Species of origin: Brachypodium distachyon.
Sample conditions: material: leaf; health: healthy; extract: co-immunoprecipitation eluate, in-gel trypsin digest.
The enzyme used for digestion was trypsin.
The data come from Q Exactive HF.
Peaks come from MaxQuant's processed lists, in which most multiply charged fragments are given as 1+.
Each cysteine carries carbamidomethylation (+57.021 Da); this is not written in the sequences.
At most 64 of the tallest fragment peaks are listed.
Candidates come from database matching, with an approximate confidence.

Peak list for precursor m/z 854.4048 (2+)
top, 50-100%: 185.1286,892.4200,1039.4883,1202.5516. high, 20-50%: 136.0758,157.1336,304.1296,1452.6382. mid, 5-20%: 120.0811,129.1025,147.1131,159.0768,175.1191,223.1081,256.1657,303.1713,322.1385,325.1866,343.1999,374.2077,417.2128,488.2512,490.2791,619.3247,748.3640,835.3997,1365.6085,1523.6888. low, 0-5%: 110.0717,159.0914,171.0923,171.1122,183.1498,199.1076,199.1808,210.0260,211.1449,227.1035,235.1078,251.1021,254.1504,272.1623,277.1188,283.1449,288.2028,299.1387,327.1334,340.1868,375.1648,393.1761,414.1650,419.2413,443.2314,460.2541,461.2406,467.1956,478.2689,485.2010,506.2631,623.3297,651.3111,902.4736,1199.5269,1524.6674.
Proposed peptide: ALASYYFGSEEAMIR
Confidence in the match: high, 99%
Chemical formula: C77H114N18O24S | Calculated monoisotopic mass: 1706.7974 Da | Explained intensity: 83% | Bonds covered: 13 of 14 | Neutral mass: 1706.795 Da | Residues the ladder does not order: A1-L2
Peak assignments: F immonium at 120.08 | Y immonium at 136.08 | a2 at 157.13 | internal AS at 159.08 | y1 at 175.12 | b2 at 185.13 | internal SY-CO at 223.11 | internal SY at 251.10 | internal LAS-H2O at 254.15 | b3 at 256.17 | internal LAS at 272.16 | y2 at 288.20 | internal YY-CO at 299.14 | internal ASY-H2O at 304.13 | internal ASY at 322.14 | b4-H2O at 325.19 | internal YY at 327.13 | b4 at 343.20 | internal SYY at 414.17 | y3 at 419.24 | a5 at 478.27 | internal ASYY at 485.20 | b5-H2O at 488.25 | y4 at 490.28 | b5 at 506.26 | y5 at 619.32 | b6-H2O at 651.31 | y6 at 748.36 | y7 at 835.40 | y8 at 892.42 | y9 at 1039.49 | y10 at 1202.55 | y11 at 1365.61 | y12 at 1452.64 | y13 at 1523.69